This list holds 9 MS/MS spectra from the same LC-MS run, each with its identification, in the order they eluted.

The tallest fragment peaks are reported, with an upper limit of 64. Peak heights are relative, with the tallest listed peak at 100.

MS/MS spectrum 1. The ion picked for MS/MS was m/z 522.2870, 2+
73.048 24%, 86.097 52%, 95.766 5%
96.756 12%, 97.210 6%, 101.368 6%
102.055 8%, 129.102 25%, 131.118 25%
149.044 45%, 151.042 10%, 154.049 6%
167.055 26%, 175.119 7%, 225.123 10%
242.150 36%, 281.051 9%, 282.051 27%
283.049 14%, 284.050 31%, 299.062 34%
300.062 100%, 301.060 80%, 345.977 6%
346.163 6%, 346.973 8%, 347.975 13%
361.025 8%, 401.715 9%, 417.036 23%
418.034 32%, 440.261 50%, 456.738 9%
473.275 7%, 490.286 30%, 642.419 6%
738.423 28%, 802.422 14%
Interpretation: LQSM(ox)KPAPR
Assignment confidence: 0.90
Other candidates: none
PTMs: oxidation on M4
Bonds covered: 3 of 8
Matched peaks: 86.097: L/I immonium, 175.119: y1, 225.123: b2-NH3, 242.150: b2, 401.715: y7++, 440.261: y4, 456.738: y8-H2O++, 490.286: prec-CH4SO++, 738.423: y7-CH4SO, 802.422: y7

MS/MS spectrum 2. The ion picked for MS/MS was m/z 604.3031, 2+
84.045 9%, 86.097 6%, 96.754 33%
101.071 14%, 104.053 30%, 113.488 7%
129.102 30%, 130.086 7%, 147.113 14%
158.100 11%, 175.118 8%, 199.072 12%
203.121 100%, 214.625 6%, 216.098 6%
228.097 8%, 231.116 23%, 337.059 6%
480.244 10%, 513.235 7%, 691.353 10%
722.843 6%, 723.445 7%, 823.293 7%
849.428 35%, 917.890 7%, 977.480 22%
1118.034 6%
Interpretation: MVQSATEQSVK
Assignment confidence: 0.90
Other candidates: none
PTMs: none
Bonds covered: 4 of 10
Matched peaks: 84.045: E-H2O immonium, 101.071: Q immonium, 104.053: M immonium, 129.102: y1-H2O, 130.086: y1-NH3, 147.113: y1, 203.121: a2, 216.098: int. QS, 231.116: b2, 480.244: y9-H2O++, 691.353: y6, 849.428: y8, 977.480: y9

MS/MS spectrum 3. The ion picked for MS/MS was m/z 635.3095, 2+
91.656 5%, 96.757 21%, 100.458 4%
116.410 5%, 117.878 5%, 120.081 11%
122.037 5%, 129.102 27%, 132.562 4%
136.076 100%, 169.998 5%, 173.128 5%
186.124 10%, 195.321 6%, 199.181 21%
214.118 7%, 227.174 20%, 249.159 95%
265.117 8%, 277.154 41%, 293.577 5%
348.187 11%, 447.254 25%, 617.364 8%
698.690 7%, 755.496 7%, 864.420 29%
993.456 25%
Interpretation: LYESC(cam)GIVNSK
Assignment confidence: 0.99
Other candidates: none
PTMs: carbamidomethylation on C5
Bonds covered: 5 of 10
Matched peaks: 129.102: y1-H2O, 136.076: Y immonium, 186.124: int. VN-CO, 214.118: int. VN, 249.159: a2, 277.154: b2, 348.187: y3, 447.254: y4, 617.364: y6, 864.420: y8, 993.456: y9

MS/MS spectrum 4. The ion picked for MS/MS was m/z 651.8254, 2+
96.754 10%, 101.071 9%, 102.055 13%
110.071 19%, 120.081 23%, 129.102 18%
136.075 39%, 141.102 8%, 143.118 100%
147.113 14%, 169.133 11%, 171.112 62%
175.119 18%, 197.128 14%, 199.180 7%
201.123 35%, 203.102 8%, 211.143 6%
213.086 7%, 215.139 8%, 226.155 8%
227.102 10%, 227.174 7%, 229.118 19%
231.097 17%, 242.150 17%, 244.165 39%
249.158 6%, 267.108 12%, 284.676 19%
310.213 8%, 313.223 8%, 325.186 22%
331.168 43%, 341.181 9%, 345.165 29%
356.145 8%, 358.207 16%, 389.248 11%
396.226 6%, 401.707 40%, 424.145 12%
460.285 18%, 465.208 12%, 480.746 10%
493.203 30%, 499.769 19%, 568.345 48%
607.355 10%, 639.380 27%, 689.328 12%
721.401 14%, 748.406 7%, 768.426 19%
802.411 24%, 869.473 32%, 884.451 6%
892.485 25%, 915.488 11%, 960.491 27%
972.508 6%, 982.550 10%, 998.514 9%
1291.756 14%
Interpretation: DLNPDINAFQR
Assignment confidence: 0.90
Other candidates: none
PTMs: none
Bonds covered: 4 of 10
Matched peaks: 101.071: Q immonium, 120.081: F immonium, 175.119: y1, 201.123: a2, 229.118: b2, 480.746: y8++, 748.406: y6, 960.491: y8
Likely also present: VAPEEHPVLLTEAPLNPK (3+, m/z 652.03): 147.113: y1, 171.112: b2, 244.165: y2, 358.207: y3, 568.345: y5, 639.380: y6, 768.426: y7, 869.473: y8, 972.508: b9, 982.550: y9, 1291.756: y12

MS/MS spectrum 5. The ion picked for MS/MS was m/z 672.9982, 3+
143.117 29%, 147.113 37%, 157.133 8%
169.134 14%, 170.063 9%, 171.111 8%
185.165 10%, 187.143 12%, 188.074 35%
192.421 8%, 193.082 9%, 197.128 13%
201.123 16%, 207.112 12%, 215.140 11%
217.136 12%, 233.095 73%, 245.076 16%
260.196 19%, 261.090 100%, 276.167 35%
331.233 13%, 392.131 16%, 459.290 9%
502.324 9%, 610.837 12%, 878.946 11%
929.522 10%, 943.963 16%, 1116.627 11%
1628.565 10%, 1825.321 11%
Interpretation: MEMLYEGPHDDALALAIK
Assignment confidence: 0.90
Other candidates: none
PTMs: none
Bonds covered: 7 of 17
Matched peaks: 147.113: y1, 233.095: a2, 260.196: y2, 261.090: b2, 331.233: y3, 392.131: b3, 610.837: y12++, 878.946: y16++, 929.522: y9

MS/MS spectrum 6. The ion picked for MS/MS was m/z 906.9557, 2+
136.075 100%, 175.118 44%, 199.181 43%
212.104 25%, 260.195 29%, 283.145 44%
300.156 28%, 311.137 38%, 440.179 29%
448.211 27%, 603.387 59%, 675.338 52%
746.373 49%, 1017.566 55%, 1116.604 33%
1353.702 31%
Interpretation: YFEEQVADDLPVFIK
Assignment confidence: 0.90
Other candidates: none
PTMs: none
Bonds covered: 6 of 14
Matched peaks: 136.075: Y immonium, 260.195: y2, 283.145: a2, 311.137: b2, 440.179: b3, 603.387: y5, 1017.566: y9, 1116.604: y10

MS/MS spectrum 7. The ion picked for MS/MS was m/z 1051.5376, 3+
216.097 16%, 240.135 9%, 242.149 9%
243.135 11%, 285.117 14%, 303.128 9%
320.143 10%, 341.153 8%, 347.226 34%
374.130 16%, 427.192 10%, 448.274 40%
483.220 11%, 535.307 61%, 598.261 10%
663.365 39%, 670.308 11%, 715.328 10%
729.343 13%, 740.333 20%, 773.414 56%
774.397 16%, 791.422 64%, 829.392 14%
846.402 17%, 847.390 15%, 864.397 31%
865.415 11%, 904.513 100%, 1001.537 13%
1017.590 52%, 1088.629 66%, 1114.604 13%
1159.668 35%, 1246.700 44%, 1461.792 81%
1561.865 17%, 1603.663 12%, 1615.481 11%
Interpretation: QKDEYTVSGNDIELVSQSAALLQQSTTVK
Assignment confidence: 0.90
Other candidates: none
PTMs: none
Bonds covered: 13 of 28
Matched peaks: 216.097: int. SQ, 240.135: b2-NH3, 242.149: int. LQ, 243.135: int. IE, 285.117: int. SQS-H2O, 303.128: int. SQS, 347.226: y3, 374.130: int. SGND, 448.274: y4, 483.220: b4-H2O, 535.307: y5, 663.365: y6, 740.333: b13++, 773.414: y7-H2O, 774.397: y7-NH3, 791.422: y7, 846.402: b15++, 847.390: b7-NH3, 864.397: b7, 904.513: y8, 1017.590: y9, 1088.629: y10, 1159.668: y11, 1246.700: y12, 1461.792: y14

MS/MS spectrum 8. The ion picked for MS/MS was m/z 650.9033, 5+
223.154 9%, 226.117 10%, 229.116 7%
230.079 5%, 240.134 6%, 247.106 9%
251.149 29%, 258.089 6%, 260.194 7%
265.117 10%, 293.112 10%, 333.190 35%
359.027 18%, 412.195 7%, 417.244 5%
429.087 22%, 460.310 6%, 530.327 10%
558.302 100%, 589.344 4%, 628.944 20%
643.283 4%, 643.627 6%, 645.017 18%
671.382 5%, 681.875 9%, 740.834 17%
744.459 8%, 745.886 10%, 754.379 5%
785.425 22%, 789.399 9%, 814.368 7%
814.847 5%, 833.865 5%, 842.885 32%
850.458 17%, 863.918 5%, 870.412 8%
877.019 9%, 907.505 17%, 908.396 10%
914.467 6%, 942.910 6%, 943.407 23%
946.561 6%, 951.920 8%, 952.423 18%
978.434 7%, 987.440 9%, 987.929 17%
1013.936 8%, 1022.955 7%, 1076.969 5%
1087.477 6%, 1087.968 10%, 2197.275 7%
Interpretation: EKHLSDEEFHEVFGMSAAEYENLPQWK
Assignment confidence: 0.99
Other candidates: none
PTMs: none
Bonds covered: 13 of 26
Matched peaks: 223.154: int. HL-CO, 226.117: int. PQ, 229.116: int. EV, 240.134: b2-H2O, 251.149: int. HL, 265.117: int. EY-CO, 293.112: int. EY, 333.190: y2, 412.195: int. PQW, 558.302: y4, 671.382: y5, 740.834: b12++, 785.425: y6, 814.368: b13++, 833.865: b14-H2O++, 842.885: b14++, 908.396: b15++, 914.467: y7, 942.910: b16-H2O++, 943.407: b16-NH3++, 951.920: b16++, 978.434: b17-H2O++, 987.440: b17++, 1013.936: b18-H2O++, 1022.955: b18++, 1087.477: b19++

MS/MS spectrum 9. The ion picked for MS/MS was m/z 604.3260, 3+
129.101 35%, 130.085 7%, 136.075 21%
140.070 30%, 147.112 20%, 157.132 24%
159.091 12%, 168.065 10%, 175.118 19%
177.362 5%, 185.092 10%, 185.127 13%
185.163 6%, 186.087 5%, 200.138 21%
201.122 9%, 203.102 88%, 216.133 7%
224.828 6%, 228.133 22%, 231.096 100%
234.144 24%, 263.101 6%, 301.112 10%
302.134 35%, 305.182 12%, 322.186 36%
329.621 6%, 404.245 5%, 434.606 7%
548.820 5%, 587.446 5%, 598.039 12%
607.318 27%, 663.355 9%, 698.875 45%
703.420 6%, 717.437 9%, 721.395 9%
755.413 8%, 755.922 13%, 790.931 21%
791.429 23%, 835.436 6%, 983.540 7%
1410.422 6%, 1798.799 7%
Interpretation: TEAIANDIEHLLSVASK
Assignment confidence: 0.99
Other candidates: none
PTMs: none
Bonds covered: 10 of 16
Matched peaks: 129.101: y1-H2O, 130.085: y1-NH3, 147.112: y1, 157.132: int. AI-CO, 185.127: int. AI, 186.087: int. AN, 201.122: int. LS, 203.102: a2, 216.133: y2-H2O, 231.096: b2, 234.144: y2, 301.112: int. AND, 302.134: b3, 305.182: y3, 404.245: y4, 548.820: y10++, 663.355: y12++, 698.875: y13++, 755.413: y14++, 790.931: y15++, 791.429: y15++ isotope, 983.540: y9

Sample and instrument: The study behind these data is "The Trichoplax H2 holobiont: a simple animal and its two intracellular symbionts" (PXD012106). Derived from Trichoplax sp. H2. Recorded for this sample: material: whole animals. Enzymatic digestion was performed using trypsin. Instrument: Q Exactive (fragmentation by HCD).